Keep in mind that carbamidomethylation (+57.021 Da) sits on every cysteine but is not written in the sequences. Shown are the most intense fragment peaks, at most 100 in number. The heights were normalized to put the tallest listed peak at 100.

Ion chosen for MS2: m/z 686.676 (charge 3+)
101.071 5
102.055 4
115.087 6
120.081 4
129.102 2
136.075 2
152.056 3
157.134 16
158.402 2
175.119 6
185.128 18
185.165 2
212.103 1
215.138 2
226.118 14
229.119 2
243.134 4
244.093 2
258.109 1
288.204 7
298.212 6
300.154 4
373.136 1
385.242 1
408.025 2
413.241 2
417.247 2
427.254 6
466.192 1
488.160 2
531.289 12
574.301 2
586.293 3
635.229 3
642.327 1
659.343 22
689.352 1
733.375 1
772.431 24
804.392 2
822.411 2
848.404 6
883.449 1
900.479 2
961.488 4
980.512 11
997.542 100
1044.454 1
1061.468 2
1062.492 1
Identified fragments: [(175.119, "y1 +R"), (288.204, "y2 +I"), (417.247, "y3 +E"), (531.289, "y4 +N"), (659.343, "y5 +Q"), (772.431, "y6 +L"), (900.479, "y7 +Q"), (997.542, "y8 +P"), (185.128, "b2 +AL"), (298.212, "b3 +L"), (427.254, "b4 +E"), (689.352, "b6 +FD"), (804.392, "b7 +D"), (1061.468, "b9 +QE"), (642.327, "y5-NH3"), (883.449, "y7-NH3"), (980.512, "y8-NH3"), (1044.454, "b9-NH3"), (157.134, "a2"), (215.138, "LE-CO internal"), (226.118, "PQ internal"), (243.134, "LE internal"), (244.093, "DQ internal"), (258.109, "QE internal"), (373.136, "DQE internal"), (488.160, "DDQE internal"), (101.071, "imm(Q)"), (102.055, "imm(E)"), (120.081, "imm(F)")]
Peptide matches:
* ALLEFDDQEPQLQNEIR 99%
PTMs: none
Chemical formula: C89H140N24O32
Share of listed intensity explained: 84%
Backbone bonds with an ion: 13 of 16
Protein's organism: Escherichia coli
Measured neutral mass: 2057.006 Da
Residues whose order the peaks leave open: A1-L2, F5-D6, Q8-E9

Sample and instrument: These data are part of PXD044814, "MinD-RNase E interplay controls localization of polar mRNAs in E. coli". The material is from Escherichia coli. Sample conditions: strain: chi1488 (minicell-producing); material: minicells (cell poles); extract: anti-GFP pull-down of MS2-GFP-bound RNA, on-bead tryptic digest. The protease here was trypsin. Recorded on Q Exactive Plus. Multiply charged fragments may be listed at their singly charged m/z, since the data were charge-deconvoluted.